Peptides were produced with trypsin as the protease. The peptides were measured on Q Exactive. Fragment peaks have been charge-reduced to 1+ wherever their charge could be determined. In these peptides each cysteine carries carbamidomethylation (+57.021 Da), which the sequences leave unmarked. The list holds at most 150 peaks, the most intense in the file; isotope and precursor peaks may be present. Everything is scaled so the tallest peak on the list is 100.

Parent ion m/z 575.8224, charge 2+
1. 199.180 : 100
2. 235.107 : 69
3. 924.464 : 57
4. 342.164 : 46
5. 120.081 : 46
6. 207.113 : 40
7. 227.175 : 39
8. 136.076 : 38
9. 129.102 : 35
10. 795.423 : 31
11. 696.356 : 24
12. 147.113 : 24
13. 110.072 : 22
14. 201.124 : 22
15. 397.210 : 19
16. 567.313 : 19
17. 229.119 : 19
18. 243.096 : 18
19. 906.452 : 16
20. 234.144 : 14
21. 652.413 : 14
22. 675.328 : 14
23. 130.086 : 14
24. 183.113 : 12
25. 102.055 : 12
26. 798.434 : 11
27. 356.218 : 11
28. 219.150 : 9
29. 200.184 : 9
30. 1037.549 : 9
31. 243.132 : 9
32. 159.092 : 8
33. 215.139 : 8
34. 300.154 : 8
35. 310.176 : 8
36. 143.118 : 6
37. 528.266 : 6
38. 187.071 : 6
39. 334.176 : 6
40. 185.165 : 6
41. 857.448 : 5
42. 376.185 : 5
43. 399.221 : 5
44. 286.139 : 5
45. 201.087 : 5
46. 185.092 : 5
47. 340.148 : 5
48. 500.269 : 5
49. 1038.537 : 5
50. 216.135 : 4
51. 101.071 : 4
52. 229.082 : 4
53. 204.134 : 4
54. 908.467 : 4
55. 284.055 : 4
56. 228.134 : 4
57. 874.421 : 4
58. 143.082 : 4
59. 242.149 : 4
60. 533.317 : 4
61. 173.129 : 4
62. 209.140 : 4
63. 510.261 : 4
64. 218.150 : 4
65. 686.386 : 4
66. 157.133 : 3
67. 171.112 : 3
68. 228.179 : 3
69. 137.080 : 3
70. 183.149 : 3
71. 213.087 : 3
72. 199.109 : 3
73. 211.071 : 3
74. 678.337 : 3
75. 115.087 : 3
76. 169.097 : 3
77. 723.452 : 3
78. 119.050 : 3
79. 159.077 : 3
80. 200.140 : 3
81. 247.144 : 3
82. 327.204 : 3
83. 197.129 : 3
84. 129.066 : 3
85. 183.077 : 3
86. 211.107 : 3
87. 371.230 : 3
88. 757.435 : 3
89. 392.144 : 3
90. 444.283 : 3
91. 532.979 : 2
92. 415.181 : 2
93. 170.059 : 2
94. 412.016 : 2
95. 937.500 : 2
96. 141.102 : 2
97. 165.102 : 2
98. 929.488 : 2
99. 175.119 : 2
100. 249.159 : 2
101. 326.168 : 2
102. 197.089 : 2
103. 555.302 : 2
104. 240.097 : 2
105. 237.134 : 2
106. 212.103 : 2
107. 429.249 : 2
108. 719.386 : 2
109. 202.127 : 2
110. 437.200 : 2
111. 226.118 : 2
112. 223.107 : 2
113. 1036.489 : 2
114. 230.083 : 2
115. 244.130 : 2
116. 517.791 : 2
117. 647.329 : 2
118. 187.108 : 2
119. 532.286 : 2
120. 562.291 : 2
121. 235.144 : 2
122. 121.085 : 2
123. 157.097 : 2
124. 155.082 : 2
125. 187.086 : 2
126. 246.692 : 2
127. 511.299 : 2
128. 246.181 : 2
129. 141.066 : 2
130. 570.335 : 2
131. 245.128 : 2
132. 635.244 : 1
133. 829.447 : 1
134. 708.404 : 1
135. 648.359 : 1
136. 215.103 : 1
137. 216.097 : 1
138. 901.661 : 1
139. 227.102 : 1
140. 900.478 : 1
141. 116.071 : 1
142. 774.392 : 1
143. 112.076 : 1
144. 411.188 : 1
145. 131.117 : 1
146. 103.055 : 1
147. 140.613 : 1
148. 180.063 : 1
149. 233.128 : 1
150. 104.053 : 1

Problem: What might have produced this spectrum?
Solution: LLEVEGLYSK (prob. 0.99)

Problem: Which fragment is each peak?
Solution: 147.113 = y1; 234.144 = y2; 397.210 = y3; 567.313 = y5; 696.356 = y6; 795.423 = y7; 924.464 = y8; 1037.549 = y9; 227.175 = b2; 356.218 = b3; 129.102 = y1-H2O; 130.086 = y1-NH3; 216.135 = y2-H2O; 906.452 = y8-H2O; 199.180 = a2; 286.139 = internal VEG; 300.154 = internal EGL; 334.176 = internal GLY; 399.221 = internal VEGL; 415.181 = internal EVEG; 102.055 = Imm-E; 136.076 = Imm-Y; 137.080 = Imm-Y 13C; 200.184 = a2 13C; 228.179 = b2 13C

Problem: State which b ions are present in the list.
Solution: b2 and b3.

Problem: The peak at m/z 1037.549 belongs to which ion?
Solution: m/z 1037.549 is due to y9, that is, the last 9 residues (LEVEGLYSK), charge 1+.

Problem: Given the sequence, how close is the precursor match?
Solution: The expected m/z is 575.8213, making the error +1.8 ppm.

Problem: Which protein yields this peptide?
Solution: Nuclear pore complex protein Nup205 isoform X1 (nup205, A0A8M9PFD6), residues 1966 to 1975.